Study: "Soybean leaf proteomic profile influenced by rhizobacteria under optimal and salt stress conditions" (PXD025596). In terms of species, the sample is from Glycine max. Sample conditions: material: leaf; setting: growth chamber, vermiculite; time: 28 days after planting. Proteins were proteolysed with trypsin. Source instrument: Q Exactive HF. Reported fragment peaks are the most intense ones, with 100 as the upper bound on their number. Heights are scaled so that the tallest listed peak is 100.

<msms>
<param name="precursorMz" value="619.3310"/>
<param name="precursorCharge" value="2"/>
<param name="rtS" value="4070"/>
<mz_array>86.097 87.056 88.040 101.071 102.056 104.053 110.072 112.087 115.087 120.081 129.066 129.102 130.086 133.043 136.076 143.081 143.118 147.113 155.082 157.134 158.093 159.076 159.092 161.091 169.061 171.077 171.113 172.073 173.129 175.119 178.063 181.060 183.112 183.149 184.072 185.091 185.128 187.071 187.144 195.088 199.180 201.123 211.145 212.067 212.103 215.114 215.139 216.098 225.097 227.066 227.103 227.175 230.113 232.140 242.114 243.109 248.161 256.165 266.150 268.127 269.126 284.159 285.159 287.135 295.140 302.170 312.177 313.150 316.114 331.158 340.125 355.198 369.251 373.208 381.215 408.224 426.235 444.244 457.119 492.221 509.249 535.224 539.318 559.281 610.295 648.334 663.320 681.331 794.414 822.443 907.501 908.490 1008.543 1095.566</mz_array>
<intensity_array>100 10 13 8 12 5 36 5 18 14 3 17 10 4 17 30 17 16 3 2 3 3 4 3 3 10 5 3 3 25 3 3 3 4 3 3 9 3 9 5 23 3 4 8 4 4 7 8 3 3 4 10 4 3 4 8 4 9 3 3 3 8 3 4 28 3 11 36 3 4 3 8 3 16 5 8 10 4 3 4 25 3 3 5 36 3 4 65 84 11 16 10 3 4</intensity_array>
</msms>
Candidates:
* AASTILATGGYGR (0.99)
Formula: C53H88N16O18
Monoisotopic mass: 1236.6463 Da
Error: +1.0 ppm
Intensity explained: 61%
Backbone bonds with an ion: 9 of 12
Labelled peaks:
| m/z | ion |
|---|---|
| 175.119 | y1 |
| 232.140 | y2 |
| 509.249 | y5 |
| 610.295 | y6 |
| 681.331 | y7 |
| 794.414 | y8 |
| 907.501 | y9 |
| 1008.543 | y10 |
| 143.081 | b2 |
| 230.113 | b3 |
| 331.158 | b4 |
| 444.244 | b5 |
| 158.093 | y1-NH3 |
| 215.114 | y2-NH3 |
| 492.221 | y5-NH3 |
| 663.320 | y7-H2O |
| 212.103 | b3-H2O |
| 313.150 | b4-H2O |
| 426.235 | b5-H2O |
| 539.318 | b6-H2O |
| 115.087 | a2 |
| 157.134 | LA-CO internal |
| 159.076 | AS internal |
| 185.128 | LA internal |
| 187.144 | TI-CO internal |
| 199.180 | IL-CO internal |
| 215.139 | TI internal |
| 216.098 | TGG internal |
| 227.175 | IL internal |
| 284.159 | STI-H2O internal |
| 287.135 | ATGG internal |
| 302.170 | STI internal |
| 373.208 | ASTI internal |
| 86.097 | imm. L/I |
| 112.087 | imm. R-NH3 |
| 136.076 | imm. Y |